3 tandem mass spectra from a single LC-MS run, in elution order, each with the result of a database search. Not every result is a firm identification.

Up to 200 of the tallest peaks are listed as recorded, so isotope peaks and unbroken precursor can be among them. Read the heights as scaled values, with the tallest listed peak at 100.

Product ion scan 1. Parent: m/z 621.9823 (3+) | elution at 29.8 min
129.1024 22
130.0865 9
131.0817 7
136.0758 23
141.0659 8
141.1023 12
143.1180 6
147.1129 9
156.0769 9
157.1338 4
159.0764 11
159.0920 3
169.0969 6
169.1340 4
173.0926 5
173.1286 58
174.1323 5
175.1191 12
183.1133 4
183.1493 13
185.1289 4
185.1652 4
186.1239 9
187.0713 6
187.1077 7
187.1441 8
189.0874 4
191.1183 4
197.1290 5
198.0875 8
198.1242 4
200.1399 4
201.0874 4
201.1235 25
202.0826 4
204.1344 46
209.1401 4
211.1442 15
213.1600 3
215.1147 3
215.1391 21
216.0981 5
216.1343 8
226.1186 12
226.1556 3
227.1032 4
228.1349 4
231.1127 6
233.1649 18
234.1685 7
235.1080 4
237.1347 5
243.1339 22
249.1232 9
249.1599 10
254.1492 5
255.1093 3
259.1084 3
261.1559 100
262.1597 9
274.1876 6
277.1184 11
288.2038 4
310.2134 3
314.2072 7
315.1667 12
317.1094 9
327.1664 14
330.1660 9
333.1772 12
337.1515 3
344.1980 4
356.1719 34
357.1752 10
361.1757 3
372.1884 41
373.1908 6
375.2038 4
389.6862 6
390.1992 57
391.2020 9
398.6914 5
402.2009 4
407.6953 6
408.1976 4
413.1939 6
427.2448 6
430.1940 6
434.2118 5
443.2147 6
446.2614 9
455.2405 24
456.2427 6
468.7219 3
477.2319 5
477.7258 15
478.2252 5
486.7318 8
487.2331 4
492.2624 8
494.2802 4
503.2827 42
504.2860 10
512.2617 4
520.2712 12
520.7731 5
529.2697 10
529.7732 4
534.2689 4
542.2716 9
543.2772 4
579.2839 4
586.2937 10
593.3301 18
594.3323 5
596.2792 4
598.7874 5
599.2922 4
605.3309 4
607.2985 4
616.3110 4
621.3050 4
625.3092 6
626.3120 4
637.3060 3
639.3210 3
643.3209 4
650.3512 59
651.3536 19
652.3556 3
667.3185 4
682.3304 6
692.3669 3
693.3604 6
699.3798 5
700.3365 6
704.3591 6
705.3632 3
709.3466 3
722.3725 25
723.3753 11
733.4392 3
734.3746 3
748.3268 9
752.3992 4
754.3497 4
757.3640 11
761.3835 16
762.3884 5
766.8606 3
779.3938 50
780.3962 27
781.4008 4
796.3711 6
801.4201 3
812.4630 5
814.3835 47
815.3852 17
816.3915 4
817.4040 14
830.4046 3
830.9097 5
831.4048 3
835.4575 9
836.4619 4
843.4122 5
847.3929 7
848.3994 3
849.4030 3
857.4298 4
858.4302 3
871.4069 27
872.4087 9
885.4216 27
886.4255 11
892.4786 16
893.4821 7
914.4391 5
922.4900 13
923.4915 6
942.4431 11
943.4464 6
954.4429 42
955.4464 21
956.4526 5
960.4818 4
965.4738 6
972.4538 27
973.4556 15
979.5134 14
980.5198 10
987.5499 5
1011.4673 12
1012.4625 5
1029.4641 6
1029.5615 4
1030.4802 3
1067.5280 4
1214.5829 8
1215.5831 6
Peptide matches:
- FAHVSTGGGASLEFLE(+57.02)GK (confidence 60%)
- FAHVSTGGGASLE(+57.02)FLEGK (confidence 10%)
Fragment ions (top candidate):
129.1024	y1-H2O
130.0865	y1-NH3
131.0817	internal-TG-CO
141.0659	internal-TG-H2O
147.1129	y1
159.0764	internal-TG
173.1286	internal-SL-CO
174.1323	internal-SL-CO isotope
183.1133	internal-SL-H2O
186.1239	y2-H2O
187.1077	y2-NH3
189.0874	internal-ST
191.1183	a2
198.0875	internal-TGG-H2O
201.1235	internal-SL
204.1344	y2
209.1401	internal-HV-CO
215.1391	internal-LE-CO
216.0981	internal-TGG
237.1347	internal-HV
243.1339	internal-LE
249.1232	internal-EF-CO
259.1084	internal-EF-H2O
277.1184	internal-EF
330.1660	internal-SLE
356.1719	b3
357.1752	internal-LE(+57.02)G
372.1884	y3-H2O
373.1908	y3-H2O isotope
390.1992	y3
391.2020	y3 isotope
398.6914	b9-H2O++
407.6953	b9++
408.1976	b9++ isotope
427.2448	a4
434.2118	b10-H2O++
443.2147	b10++
455.2405	b4
456.2427	b4 isotope
477.2319	internal-SLEF
477.7258	b11-H2O++
478.2252	b11-H2O++ isotope
486.7318	b11++
487.2331	b11++ isotope
503.2827	y4
504.2860	y4 isotope
534.2689	b12-H2O++
542.2716	b5
543.2772	b5 isotope
598.7874	b13-H2O++
599.2922	b13-H2O++ isotope
625.3092	b6-H2O
626.3120	b6-H2O isotope
643.3209	b6
650.3512	y5
651.3536	y5 isotope
652.3556	y5 2nd isotope
682.3304	b7-H2O
700.3365	b7
757.3640	b8
761.3835	y6-H2O
762.3884	y6-H2O isotope
779.3938	y6
780.3962	y6 isotope
781.4008	y6 2nd isotope
796.3711	b9-H2O
814.3835	b9
815.3852	b9 isotope
816.3915	b9 2nd isotope
830.9097	b16++
831.4048	b16++ isotope
857.4298	a10
858.4302	a10 isotope
885.4216	b10
886.4255	b10 isotope
892.4786	y7
893.4821	y7 isotope
954.4429	b11-H2O
955.4464	b11-H2O isotope
956.4526	b11-H2O 2nd isotope
972.4538	b11
973.4556	b11 isotope
979.5134	y8
980.5198	y8 isotope
1067.5280	b12-H2O
1214.5829	b13
1215.5831	b13 isotope

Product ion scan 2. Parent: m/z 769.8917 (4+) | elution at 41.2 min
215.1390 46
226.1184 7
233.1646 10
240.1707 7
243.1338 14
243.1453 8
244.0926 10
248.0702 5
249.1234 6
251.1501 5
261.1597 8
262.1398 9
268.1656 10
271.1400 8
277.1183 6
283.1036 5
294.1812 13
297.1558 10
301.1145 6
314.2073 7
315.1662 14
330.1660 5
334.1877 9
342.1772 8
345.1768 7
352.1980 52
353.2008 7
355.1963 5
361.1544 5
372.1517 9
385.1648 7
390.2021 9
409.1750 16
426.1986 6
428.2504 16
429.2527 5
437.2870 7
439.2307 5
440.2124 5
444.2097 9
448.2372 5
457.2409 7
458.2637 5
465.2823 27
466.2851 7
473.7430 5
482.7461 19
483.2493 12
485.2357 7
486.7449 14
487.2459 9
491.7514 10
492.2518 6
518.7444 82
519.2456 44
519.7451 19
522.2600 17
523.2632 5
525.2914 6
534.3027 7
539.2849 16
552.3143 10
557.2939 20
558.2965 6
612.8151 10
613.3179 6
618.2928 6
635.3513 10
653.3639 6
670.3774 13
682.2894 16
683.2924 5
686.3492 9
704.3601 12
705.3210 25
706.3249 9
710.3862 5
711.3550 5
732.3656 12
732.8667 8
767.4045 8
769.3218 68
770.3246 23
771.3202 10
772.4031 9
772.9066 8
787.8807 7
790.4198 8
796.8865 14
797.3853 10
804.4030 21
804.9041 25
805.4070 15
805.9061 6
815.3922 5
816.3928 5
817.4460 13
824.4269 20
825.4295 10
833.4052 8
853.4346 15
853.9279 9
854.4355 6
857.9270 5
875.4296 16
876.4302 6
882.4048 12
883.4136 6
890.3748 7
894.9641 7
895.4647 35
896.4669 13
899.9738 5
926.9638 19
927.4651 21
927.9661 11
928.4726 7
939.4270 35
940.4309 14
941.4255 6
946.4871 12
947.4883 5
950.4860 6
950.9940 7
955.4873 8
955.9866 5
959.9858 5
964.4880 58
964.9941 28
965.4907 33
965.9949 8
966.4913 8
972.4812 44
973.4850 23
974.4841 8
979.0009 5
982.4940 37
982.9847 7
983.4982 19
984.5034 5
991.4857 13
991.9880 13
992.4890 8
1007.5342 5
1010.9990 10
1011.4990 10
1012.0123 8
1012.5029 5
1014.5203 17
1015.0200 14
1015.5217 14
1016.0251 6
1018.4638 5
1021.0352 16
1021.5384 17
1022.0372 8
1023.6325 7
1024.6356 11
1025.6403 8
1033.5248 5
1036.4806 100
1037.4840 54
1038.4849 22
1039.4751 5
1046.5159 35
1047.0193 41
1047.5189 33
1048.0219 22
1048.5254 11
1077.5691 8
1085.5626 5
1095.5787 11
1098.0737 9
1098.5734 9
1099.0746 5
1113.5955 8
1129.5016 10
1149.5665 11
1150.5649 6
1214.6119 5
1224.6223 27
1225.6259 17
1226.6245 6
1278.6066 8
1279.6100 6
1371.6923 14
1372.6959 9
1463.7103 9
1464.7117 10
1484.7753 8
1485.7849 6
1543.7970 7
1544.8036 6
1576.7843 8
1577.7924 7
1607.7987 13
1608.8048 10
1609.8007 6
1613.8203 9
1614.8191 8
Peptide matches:
- ITHISTGGGASLEFLEGKELPGIAC(+57.02)LM(+31.99)DK (confidence 85%)
Modifications: carbamidomethylation on C25 and dioxidation on M27
Molecular formula: C133H218N34O45S2
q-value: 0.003
Fragment ions:
215.1390	b2
233.1646	internal-FL-CO
243.1338	internal-LE
249.1234	internal-EF-CO
251.1501	internal-HI
261.1597	internal-FL
262.1398	y2
268.1656	internal-LPG
277.1183	internal-EF
297.1558	internal-EGK-H2O
315.1662	internal-EGK
330.1660	internal-SLE
334.1877	b3-H2O
352.1980	b3
353.2008	b3 isotope
385.1648	y6++
390.2021	internal-LEF
428.2504	internal-LEGK
429.2527	internal-LEGK isotope
437.2870	a4
439.2307	b10-H2O++
444.2097	internal-EGKE
448.2372	b10++
465.2823	b4
466.2851	b4 isotope
482.7461	b11-H2O++
483.2493	b11-H2O++ isotope
491.7514	b11++
492.2518	b11++ isotope
518.7444	y9++
519.2456	internal-EFLE
534.3027	b5-H2O
539.2849	b12-H2O++
552.3143	b5
612.8151	b13++
613.3179	b13++ isotope
635.3513	b6-H2O
653.3639	b6
686.3492	b14++
710.3862	b7
732.3656	y13++
732.8667	y13++ isotope
767.4045	b8
787.8807	y14-H2O++
796.8865	y14++
797.3853	y14++ isotope
824.4269	b9
825.4295	b9 isotope
853.4346	y15++
882.4048	y7
883.4136	y7 isotope
895.4647	b10
896.4669	b10 isotope
899.9738	b18++
926.9638	y16++
927.4651	y16++ isotope
927.9661	y16++ 2nd isotope
928.4726	y16++ 3rd isotope
939.4270	y8
940.4309	y8 isotope
955.4873	b19-H2O++
955.9866	b19-H2O++ isotope
964.4880	b19++
964.9941	b19++ isotope
965.4907	b19++ 2nd isotope
965.9949	b19++ 3rd isotope
982.4940	b11
983.4982	b11 isotope
984.5034	b11 2nd isotope
991.4857	y17++
991.9880	y17++ isotope
992.4890	y17++ 2nd isotope
1018.4638	y9-H2O
1021.0352	b20++
1021.5384	b20++ isotope
1022.0372	b20++ 2nd isotope
1036.4806	y9
1037.4840	y9 isotope
1038.4849	y9 2nd isotope
1077.5691	b12-H2O
1095.5787	b12
1098.0737	b22++
1098.5734	b22++ isotope
1099.0746	b22++ 2nd isotope
1149.5665	y10
1150.5649	y10 isotope
1224.6223	b13
1225.6259	b13 isotope
1226.6245	b13 2nd isotope
1278.6066	y11
1279.6100	y11 isotope
1371.6923	b14
1372.6959	b14 isotope
1484.7753	b15
1485.7849	b15 isotope
1613.8203	b16
1614.8191	b16 isotope

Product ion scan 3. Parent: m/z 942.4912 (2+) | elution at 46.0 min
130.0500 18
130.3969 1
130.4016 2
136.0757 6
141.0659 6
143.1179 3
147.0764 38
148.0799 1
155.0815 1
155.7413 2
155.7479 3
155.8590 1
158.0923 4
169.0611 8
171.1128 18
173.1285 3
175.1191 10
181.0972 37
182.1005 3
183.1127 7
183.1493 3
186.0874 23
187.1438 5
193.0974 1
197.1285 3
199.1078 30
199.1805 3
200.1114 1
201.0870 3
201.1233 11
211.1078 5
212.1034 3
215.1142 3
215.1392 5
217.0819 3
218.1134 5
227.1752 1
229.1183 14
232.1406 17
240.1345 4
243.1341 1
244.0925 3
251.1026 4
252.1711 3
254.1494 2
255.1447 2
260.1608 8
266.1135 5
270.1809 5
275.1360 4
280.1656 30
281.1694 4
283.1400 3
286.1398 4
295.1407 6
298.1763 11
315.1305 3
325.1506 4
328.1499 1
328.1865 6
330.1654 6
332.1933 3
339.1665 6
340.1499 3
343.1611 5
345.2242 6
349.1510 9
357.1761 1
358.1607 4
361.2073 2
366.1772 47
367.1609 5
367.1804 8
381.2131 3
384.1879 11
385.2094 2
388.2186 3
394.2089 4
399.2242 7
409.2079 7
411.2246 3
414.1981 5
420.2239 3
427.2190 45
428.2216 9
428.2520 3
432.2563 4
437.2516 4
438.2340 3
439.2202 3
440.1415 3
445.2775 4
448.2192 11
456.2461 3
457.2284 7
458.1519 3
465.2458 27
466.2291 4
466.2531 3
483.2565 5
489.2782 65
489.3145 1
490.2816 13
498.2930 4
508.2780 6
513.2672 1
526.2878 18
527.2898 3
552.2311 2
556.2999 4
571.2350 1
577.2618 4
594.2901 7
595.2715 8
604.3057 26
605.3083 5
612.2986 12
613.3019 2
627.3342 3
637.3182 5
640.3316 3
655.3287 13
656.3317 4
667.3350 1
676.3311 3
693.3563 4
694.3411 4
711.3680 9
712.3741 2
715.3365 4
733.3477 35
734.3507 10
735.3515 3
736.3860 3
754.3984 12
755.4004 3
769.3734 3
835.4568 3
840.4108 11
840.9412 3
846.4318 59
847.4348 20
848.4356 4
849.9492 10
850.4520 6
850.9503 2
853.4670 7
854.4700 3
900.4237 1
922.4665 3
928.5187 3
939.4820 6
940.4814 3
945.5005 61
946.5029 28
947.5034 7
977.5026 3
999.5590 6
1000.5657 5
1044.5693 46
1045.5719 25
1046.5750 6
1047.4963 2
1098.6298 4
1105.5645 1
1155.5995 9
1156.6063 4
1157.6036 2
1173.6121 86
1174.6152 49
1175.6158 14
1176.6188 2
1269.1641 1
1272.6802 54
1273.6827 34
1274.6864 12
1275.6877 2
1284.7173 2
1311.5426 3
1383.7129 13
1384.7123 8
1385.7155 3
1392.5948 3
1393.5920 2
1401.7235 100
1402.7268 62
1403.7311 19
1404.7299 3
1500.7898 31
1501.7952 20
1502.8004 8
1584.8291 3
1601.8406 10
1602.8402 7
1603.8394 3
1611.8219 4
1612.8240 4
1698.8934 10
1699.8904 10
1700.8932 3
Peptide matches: no confident match

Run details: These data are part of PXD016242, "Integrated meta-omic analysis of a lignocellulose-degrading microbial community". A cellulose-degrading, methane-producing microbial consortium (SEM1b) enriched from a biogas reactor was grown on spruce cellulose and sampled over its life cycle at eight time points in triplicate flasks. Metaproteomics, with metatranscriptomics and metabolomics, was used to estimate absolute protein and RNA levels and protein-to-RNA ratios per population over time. Sample conditions: organism: SEM1b microbial consortium (Ruminiclostridium thermocellum, Coprothermobacter proteolyticus, Methanothermobacter thermautotrophicus and others); material: cells from culture; medium: spruce cellulose medium; time: 38 h. The proteins underwent trypsin digestion. Instrument = Q Exactive; fragmentation = HCD.